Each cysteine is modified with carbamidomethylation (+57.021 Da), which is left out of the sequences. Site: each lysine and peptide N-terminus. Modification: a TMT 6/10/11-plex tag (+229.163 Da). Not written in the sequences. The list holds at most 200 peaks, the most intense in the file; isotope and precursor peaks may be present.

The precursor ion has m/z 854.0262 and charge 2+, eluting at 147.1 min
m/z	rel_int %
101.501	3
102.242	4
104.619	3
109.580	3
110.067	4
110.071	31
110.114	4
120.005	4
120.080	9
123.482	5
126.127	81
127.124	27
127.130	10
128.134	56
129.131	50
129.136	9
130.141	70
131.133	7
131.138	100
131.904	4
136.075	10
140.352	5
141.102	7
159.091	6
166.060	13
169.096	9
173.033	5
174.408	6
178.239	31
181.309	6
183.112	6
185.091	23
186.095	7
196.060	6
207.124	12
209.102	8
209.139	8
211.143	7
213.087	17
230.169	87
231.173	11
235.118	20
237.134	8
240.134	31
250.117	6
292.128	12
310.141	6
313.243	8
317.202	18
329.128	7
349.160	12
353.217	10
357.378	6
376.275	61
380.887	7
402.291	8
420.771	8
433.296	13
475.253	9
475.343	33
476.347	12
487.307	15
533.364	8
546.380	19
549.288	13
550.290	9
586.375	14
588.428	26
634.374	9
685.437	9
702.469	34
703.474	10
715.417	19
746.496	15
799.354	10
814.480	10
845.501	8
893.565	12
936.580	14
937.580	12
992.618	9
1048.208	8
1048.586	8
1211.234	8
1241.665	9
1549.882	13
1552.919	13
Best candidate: SIGVEVFSLGIK
Probability: 0.99
Formula: C74[13C]8H137N15[15N]2O21
Calculated monoisotopic mass: 1706.0384 Da
Share of listed intensity explained: 52%
Bond coverage: 9 of 11
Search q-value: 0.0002
Organism: Felis catus
Marked peaks:
120.080	imm(F)
126.127	tag reporter
127.124	tag reporter
127.130	tag reporter
128.134	tag reporter
129.131	tag reporter
129.136	tag reporter
130.141	tag reporter
131.133	tag reporter
131.138	tag reporter
230.169	whole tag
231.173	whole tag iso1
317.202	b1
376.275	y1
402.291	a2
475.253	internal VEVF
487.307	b3
546.380	y3
586.375	b4
715.417	b5
746.496	y5
814.480	b6
893.565	y6
1048.586	b8

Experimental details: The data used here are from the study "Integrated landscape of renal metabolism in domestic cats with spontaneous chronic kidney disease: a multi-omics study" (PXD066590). The sample derives from Felis catus. The sample: material: kidney cortex. Protease: trypsin. Acquisition instrument: Orbitrap Fusion Lumos.